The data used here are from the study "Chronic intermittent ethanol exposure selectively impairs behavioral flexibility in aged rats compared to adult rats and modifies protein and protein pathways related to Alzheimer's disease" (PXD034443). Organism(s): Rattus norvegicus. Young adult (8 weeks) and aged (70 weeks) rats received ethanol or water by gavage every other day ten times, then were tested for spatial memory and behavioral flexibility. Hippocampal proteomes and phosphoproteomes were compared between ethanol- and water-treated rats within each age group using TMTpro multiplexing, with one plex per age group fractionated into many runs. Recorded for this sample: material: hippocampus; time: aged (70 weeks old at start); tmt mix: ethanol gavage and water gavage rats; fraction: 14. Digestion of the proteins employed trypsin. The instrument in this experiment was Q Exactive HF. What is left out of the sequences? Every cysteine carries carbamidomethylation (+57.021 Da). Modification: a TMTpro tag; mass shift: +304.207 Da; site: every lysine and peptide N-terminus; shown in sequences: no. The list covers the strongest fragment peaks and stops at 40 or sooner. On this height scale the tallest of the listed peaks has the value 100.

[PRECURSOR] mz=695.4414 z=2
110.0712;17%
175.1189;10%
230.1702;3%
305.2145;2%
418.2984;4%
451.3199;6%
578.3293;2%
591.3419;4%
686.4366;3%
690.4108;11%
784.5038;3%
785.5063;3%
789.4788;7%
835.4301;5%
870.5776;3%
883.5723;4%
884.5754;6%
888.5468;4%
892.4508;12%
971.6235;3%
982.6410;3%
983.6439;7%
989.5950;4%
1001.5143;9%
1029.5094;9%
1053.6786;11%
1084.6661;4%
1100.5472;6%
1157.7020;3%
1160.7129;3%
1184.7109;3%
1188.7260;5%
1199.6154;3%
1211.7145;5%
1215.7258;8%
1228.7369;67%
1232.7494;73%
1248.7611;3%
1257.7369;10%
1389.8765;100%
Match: NTAVVVTLLR, probability 0.90
Modifications: only the fixed ones | Monoisotopic mass: 1388.8676 Da | Intensity explained: 35% | Bonds covered: 8 of 9 | Organism: Rattus norvegicus | Observed mass: 1388.868 Da
Assignments: 1389.8765 = precursor, 690.4108 = b4, 175.1189 = y1, 789.4788 = b5, 888.5468 = b6, 591.3419 = b3, 989.5950 = b7, 1084.6661 = b8-H2O, 686.4366 = precursor-H2O²⁺, 971.6235 = y9, 870.5776 = y8, 305.2145 = cleaved tag